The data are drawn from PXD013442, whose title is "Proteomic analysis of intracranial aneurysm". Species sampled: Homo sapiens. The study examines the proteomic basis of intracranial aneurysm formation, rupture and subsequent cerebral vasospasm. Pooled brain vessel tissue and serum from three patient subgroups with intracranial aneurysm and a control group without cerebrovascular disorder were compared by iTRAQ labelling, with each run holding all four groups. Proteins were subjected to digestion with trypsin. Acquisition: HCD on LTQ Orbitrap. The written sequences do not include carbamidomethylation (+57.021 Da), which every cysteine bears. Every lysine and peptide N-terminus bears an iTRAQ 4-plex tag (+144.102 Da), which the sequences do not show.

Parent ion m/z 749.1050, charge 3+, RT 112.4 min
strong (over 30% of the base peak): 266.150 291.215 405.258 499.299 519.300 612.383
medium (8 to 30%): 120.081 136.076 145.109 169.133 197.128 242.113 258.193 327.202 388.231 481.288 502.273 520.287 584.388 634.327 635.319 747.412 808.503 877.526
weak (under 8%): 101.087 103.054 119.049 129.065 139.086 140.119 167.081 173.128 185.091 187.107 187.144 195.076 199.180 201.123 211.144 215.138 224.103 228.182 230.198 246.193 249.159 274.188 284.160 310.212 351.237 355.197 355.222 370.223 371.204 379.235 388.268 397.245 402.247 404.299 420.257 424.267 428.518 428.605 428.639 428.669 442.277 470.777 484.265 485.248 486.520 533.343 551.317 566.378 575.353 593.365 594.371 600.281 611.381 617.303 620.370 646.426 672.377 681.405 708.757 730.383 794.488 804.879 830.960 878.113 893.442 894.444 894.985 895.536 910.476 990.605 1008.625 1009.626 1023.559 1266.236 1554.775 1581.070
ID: LPSGLPVSLLTLYLDNNK (prob. 99%)
Modifications: only the fixed ones; Precursor mass error: -1.8 ppm; Share of listed intensity explained: 81%; Bonds covered: 14 of 17; Protein: Lumican (LUM, P51884); Taxon: Homo sapiens; Residues the ladder does not order: P2-S3, P6-V7, L10-T11
Assignments: 291.215: y1 | 405.258: y2 | 519.300: y3 | 634.327: y4 | 747.412: y5 | 910.476: y6 | 1023.559: y7 | 258.193: b1 | 442.277: b3 | 499.299: b4 | 612.383: b5 | 808.503: b7 | 895.536: b8 | 1008.625: b9 | 274.188: y1-NH3 | 388.231: y2-NH3 | 502.273: y3-NH3 | 617.303: y4-NH3 | 730.383: y5-NH3 | 893.442: y6-NH3 | 424.267: b3-H2O | 481.288: b4-H2O | 594.371: b5-H2O | 877.526: b8-H2O | 990.605: b9-H2O | 230.198: a1 | 584.388: a5 | 167.081: int(PS-H2O) | 169.133: int(PV-CO) | 173.128: int(SL-CO) | 185.091: int(PS) | 187.107: int(VS) | 187.144: int(LT-CO) | 197.128: int(PV) | 201.123: int(SL) | 211.144: int(LP) | 215.138: int(LT) | 224.103: int(PSG-H2O) | 242.113: int(PSG) | 266.150: int(PVS-H2O) | 284.160: int(PVS) | 310.212: int(LPV) | 355.197: int(PSGL) | 397.245: int(LPVS) | 551.317: int(PSGLPV) | 136.076: imm Y | 145.109: whole tag